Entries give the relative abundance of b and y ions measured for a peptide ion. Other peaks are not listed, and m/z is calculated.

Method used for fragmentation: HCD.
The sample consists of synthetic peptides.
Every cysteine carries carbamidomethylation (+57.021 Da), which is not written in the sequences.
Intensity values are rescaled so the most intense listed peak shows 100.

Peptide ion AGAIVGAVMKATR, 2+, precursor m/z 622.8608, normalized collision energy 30
(129.066 2.0) "b2" / (175.119 4.0) "y1" / (200.103 28.0) "b3" / (276.167 2.0) "y2" / (313.187 41.0) "b4" /
(347.204 5.0) "y3" / (388.726 2.0) "y7^2+" / (412.255 10.0) "b5" / (417.237 14.0) "y8^2+" / (466.771 29.0) "y9^2+" /
(469.277 3.0) "b6" / (475.299 6.0) "y4" / (523.313 15.0) "y10^2+" / (540.314 4.0) "b7" / (558.832 7.0) "y11^2+" /
(587.342 5.0) "y12^2+" / (606.339 15.0) "y5" / (639.382 2.0) "b8" / (705.408 15.0) "y6" / (776.445 13.0) "y7" /
(833.466 100.0) "y8" / (932.535 59.0) "y9" / (1045.619 3.0) "y10"

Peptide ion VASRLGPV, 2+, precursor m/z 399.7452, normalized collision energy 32
(171.113 11.1) "b2" / (215.139 15.3) "y2" / (272.160 5.6) "y3" / (385.245 1.4) "y4" / (414.246 6.9) "b4" /
(541.346 2.8) "y5" / (584.352 16.7) "b6" / (628.378 81.9) "y6" / (681.404 6.9) "b7" / (699.415 100.0) "y7"

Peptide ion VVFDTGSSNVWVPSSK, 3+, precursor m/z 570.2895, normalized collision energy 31
(147.113 3.0) "y1" / (199.144 28.0) "b2" / (209.618 6.0) "y4^2+" / (234.145 4.0) "y2" / (321.177 4.0) "y3" /
(346.213 1.0) "b3" / (418.230 100.0) "y4" / (461.239 2.0) "b4" / (517.298 20.0) "y5" / (562.287 5.0) "b5" /
(619.309 5.0) "b6" / (703.377 30.0) "y6" / (706.341 4.0) "b7" / (793.373 3.0) "b8" / (802.446 4.0) "y7" /
(907.416 10.0) "b9" / (916.489 2.0) "y8" / (1003.521 2.0) "y9" / (1006.484 11.0) "b10" / (1248.622 1.0) "y12"

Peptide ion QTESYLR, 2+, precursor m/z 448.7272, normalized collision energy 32
(175.119 51.0) "y1" / (230.114 3.0) "b2" / (288.203 40.0) "y2" / (451.266 38.0) "y3" / (538.298 100.0) "y4" /
(667.341 78.0) "y5" / (768.389 24.0) "y6"

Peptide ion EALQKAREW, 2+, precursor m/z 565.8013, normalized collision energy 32
(201.087 41.0) "b2" / (205.097 5.0) "y1" / (314.171 9.0) "b3" / (345.190 4.0) "y5^2+" / (399.235 6.0) "b7^2+" /
(409.219 8.0) "y6^2+" / (442.230 2.0) "b4" / (463.756 22.0) "b8^2+" / (465.761 37.0) "y7^2+" / (490.241 13.0) "y3" /
(501.280 28.0) "y8^2+" / (561.278 74.0) "y4" / (641.362 2.0) "b6" / (689.373 100.0) "y5" / (797.463 4.0) "b7" /
(817.432 76.0) "y6" / (926.505 3.0) "b8" / (930.516 24.0) "y7" / (1001.553 2.0) "y8"

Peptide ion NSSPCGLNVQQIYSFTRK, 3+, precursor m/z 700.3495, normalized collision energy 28
(147.113 8.2) "y1" / (202.082 40.8) "b2" / (289.114 8.2) "b3" / (303.214 2.0) "y2" / (401.216 3.1) "y6^2+" /
(404.262 4.1) "y3" / (457.758 3.1) "y7^2+" / (551.330 4.1) "y4" / (635.351 2.0) "y10^2+" / (638.362 16.3) "y5" /
(692.373 7.1) "y11^2+" / (748.915 2.0) "y12^2+" / (777.425 16.3) "y13^2+" / (801.425 31.6) "y6" / (830.346 2.0) "b8" /
(857.441 17.3) "y14^2+" / (905.967 100.0) "y15^2+" / (914.509 13.3) "y7" / (949.483 22.4) "y16^2+" / (1042.568 14.3) "y8" /
(1170.627 13.3) "y9" / (1269.695 4.1) "y10" / (1383.738 5.1) "y11" / (1553.844 3.1) "y13"

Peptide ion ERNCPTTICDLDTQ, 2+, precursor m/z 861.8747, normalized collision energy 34
(147.076 91.0) "y1" / (248.124 64.0) "y2" / (286.151 9.0) "b2" / (363.151 6.0) "y3" / (400.194 10.0) "b3" /
(430.190 3.0) "b7^2+" / (476.235 3.0) "y4" / (486.732 4.0) "b8^2+" / (560.225 29.0) "b4" / (624.261 3.0) "b10^2+" /
(657.277 3.0) "b5" / (751.293 3.0) "y6" / (758.325 18.0) "b6" / (797.353 4.0) "y13^2+" / (859.373 35.0) "b7" /
(972.457 50.0) "b8" / (1132.487 16.0) "b9" / (1247.514 100.0) "b10" / (1360.598 14.0) "b11" / (1475.625 58.0) "b12" /
(1576.673 3.0) "b13"

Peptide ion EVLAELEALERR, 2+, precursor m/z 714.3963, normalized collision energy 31
(175.119 78.0) "y1" / (229.118 75.0) "b2" / (331.220 100.0) "y2" / (342.202 34.0) "b3" / (387.217 5.0) "y6^2+" /
(413.239 18.0) "b4" / (443.759 47.0) "y7^2+" / (460.263 5.0) "y3" / (508.280 7.0) "y8^2+" / (542.282 27.0) "b5" /
(543.799 30.0) "y9^2+" / (573.347 9.0) "y4" / (600.341 67.0) "y10^2+" / (644.384 48.0) "y5" / (649.875 72.0) "y11^2+" /
(655.366 19.0) "b6" / (773.426 19.0) "y6" / (784.409 17.0) "b7" / (855.446 20.0) "b8" / (886.510 23.0) "y7" /
(968.530 8.0) "b9" / (1015.553 16.0) "y8" / (1086.590 23.0) "y9" / (1097.573 11.0) "b10" / (1199.674 10.0) "y10" /
(1253.674 33.0) "b11"

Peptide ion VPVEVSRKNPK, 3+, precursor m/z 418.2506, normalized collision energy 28
(197.128 9.1) "b2" / (244.166 9.1) "y2" / (414.756 4.5) "y7^2+" / (479.277 30.3) "y8^2+" / (528.812 53.0) "y9^2+" /
(577.338 100.0) "y10^2+" / (729.437 1.5) "y6" / (828.505 3.0) "y7" / (957.548 4.5) "y8"